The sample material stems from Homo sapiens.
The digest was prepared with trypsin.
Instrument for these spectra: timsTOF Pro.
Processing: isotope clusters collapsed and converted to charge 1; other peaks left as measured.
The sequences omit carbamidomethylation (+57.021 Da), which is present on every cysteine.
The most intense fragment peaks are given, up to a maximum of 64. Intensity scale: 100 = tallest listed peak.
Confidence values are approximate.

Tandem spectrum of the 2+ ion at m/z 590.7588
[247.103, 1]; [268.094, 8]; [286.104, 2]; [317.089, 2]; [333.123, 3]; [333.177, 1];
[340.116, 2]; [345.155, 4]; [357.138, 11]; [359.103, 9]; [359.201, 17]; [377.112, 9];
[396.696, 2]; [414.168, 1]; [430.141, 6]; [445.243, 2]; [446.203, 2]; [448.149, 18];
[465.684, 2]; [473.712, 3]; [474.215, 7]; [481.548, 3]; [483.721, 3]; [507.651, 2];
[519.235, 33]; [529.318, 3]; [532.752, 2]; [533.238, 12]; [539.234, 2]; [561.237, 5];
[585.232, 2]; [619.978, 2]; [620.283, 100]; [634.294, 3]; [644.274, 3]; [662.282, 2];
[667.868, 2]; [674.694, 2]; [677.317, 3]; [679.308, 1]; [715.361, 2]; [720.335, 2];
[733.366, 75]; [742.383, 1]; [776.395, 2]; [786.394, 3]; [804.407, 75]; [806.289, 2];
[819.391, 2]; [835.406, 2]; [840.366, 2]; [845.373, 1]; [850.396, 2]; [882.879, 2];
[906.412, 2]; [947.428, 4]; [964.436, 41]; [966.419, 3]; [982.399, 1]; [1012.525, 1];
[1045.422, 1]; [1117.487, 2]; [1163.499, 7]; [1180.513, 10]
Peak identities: {"internal TCA": 333.123, "b3-H2O": 359.103, "y3": 359.201, "b3": 377.112, "b4-H2O": 430.141, "b4": 448.149, "y8-H2O++": 473.712, "y4": 519.235, "y9++": 533.238, "b5": 561.237, "y5": 620.283, "b6-H2O": 644.274, "b6": 662.282, "y6-H2O": 715.361, "y6": 733.366, "y7-H2O": 786.394, "y7": 804.407, "y8": 964.436, "prec": 1180.513}
Potential peptides:
* DTCALTCPSR	99%
Precursor mass error: +1.5 ppm
Share of listed intensity explained: 79%
Backbone bonds with an ion: 7 of 9
Protein match: Signal peptide, CUB and EGF-like domain-containing protein 3 (SCUBE3, Q8IX30)
Location: 423-432
Species: Homo sapiens
Measured neutral mass: 1179.503 Da
Order not shown by the fragments: P8-R10